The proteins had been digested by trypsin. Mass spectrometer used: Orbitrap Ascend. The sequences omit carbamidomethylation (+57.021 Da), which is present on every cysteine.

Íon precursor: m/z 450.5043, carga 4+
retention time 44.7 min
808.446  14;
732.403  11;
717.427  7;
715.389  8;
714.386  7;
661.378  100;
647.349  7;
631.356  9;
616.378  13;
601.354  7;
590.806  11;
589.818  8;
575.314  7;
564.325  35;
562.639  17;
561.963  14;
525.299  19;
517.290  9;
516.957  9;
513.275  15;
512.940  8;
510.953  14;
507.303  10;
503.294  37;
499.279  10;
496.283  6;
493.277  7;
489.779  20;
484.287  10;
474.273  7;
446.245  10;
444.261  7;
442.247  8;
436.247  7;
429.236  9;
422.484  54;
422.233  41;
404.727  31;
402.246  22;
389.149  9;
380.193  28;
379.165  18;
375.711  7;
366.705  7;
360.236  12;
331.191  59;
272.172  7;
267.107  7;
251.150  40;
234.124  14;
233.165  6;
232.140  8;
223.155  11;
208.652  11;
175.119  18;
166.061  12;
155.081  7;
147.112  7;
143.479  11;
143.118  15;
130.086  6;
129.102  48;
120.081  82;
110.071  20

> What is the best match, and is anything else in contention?
1) LHELKEAGLFPGFKGR 99%

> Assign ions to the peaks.
175.119 [y1 +R] | 232.140 [y2 +G] | 360.236 [y3 +K] | 507.303 [y4 +F] | 564.325 [y5 +G] | 661.378 [y6 +P] | 331.191 [y6 2+] | 808.446 [y7 +F] | 404.727 [y7 2+] | 489.779 [y9 2+ +GL] | 525.299 [y10 2+ +A] | 589.818 [y11 2+ +E] | 436.247 [y12 3+ +K] | 516.957 [y14 3+ +EL] | 562.639 [y15 3+ +H] | 422.233 [y15 4+] | 251.150 [b2 +LH] | 380.193 [b3 +E] | 493.277 [b4 +L] | 375.711 [b6 2+ +KE] | 496.283 [b9 2+ +AGL] | 732.403 [b6-H2O] | 366.705 [b6-H2O 2+] | 223.155 [a2] | 446.245 [precursor-NH3 4+] | 155.081 [PG internal] | 267.107 [HE internal] | 110.071 [H immonium] | 120.081 [F immonium] | 422.484 [y15 4+ isotope] | 517.290 [y14 3+ isotope]